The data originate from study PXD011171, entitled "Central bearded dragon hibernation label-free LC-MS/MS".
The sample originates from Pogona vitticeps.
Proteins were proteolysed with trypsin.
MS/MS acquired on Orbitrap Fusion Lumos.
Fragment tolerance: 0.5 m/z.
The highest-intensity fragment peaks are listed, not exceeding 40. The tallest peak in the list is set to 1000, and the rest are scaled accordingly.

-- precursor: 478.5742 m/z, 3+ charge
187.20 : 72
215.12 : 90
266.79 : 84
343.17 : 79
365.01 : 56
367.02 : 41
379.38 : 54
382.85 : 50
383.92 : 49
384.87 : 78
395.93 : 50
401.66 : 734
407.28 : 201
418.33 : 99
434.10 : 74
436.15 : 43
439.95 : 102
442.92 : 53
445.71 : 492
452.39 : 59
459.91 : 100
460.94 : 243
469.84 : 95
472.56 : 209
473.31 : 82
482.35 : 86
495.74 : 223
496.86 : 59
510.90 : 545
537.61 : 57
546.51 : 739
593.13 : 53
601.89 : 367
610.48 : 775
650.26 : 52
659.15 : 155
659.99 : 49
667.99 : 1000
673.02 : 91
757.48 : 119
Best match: VDQAGKSSENRSR [near certain, 99%]
Mods: none | Chemical formula: C55H96N22O23 | Calculated monoisotopic mass: 1432.7019 Da | Explained intensity: 58% | Bond coverage: 6 of 12 | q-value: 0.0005 | Organism: Pogona vitticeps
Peaks accounted for:
y4(2+) 266.79
y8(2+) 482.35
y9(2+) +G 510.90
y10(2+) +A 546.51
y11(2+) +Q 610.48
y11(3+) 407.28
y12(2+) +D 667.99
y12(3+) 445.71
b2 +VD 215.12
b3 +Q 343.17
a2 187.20
y3 or y7(2+) 418.33
parent-H2O(3+) 472.56